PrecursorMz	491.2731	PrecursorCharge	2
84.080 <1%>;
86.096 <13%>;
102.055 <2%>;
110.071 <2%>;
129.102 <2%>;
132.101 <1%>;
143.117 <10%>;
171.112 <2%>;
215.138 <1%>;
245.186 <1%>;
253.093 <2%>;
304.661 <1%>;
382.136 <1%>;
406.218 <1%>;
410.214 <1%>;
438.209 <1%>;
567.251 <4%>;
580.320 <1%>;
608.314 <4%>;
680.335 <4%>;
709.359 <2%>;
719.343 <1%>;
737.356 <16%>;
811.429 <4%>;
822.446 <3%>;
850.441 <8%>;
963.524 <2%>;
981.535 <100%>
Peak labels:
132.101 y1 +L
245.186 y2 +I
811.429 y7
406.218 y7^2
171.112 b2 +GL
608.314 b6
304.661 b6^2
737.356 b7 +E
850.441 b8 +I
719.343 b7-H2O
143.117 a2
580.320 a6
709.359 a7
822.446 a8
981.535 precursor
382.136 internal-DHE
438.209 internal-GKDH
84.080 immonium K-NH3
86.096 immonium L/I
102.055 immonium E
110.071 immonium H
Sequences that fit: {"GLGKDHEIL": "secure"}
PTMs: none
Molecular formula: C43H72N12O14
Mass error: +2.6 ppm
Explained intensity: 92%
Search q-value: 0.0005
Protein: Alpha-(1,6)-fucosyltransferase (FUT8, Q9BYC5)
Residues: 107-115
Species: Homo sapiens
Neutral mass: 980.532 Da
Stretches of unproven order: G1-L2, G3-H6

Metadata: Sample from Homo sapiens. The sample: run type: fraction series; strain: SK-N-MC expressing HLA-A*02:01; material: cells; health: Ewing sarcoma; treatment: untreated; extract: HLA class I peptides (bb7.2 immunoprecipitation); fraction: 8. No enzymatic digestion preceded the measurement of these peptides. The measurements were made on Orbitrap Fusion.